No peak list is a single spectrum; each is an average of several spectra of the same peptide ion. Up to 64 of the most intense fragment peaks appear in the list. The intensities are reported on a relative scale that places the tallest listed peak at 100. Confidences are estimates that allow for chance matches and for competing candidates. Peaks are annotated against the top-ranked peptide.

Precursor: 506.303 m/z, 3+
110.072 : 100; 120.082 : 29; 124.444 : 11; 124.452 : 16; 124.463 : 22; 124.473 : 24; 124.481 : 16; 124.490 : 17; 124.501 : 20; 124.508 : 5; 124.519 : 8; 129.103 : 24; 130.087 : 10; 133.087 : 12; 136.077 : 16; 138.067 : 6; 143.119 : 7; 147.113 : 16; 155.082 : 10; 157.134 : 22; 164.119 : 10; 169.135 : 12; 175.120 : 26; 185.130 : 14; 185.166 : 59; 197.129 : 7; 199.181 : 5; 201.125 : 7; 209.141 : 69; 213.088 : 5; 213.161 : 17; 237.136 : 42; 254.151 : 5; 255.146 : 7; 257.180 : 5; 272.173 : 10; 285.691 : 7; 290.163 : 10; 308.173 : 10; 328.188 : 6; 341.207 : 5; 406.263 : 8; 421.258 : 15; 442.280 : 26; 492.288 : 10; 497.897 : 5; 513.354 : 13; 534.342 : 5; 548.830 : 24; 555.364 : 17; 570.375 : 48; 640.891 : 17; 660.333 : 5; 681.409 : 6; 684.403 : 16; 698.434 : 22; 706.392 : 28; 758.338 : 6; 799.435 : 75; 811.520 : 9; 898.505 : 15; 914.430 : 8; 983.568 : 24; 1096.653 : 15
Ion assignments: 110.072: H immonium | 155.082: int. GP | 157.134: int. AI-CO | 175.120: y1 | 185.130: int. AI | 209.141: a2 | 237.136: b2 | 257.180: y4^2 | 285.691: y5^2 | 290.163: b3-H2O | 308.173: b3 | 341.207: y6-NH3^2 | 406.263: y7^2 | 421.258: b4 | 492.288: y9^2 | 513.354: y4 | 534.342: b5 | 548.830: y10^2 | 570.375: y5 | 640.891: y12^2 | 681.409: y6-NH3 | 698.434: y6 | 706.392: b7 | 811.520: y7 | 983.568: y9 | 1096.653: y10
Top candidate: HVAILGDLQGPKIR 99%
PTMs: none | Elemental formula: C68H117N21O18 | Explained intensity: 49% | Protein: Pyruvate kinase II (pykA, P21599) | Residues: 64-77 | Order not fixed by the main ion series: H1-V2, G6-D7, P11-I13

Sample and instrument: The specimen is from Escherichia coli. The spectra were recorded with HCD fragmentation.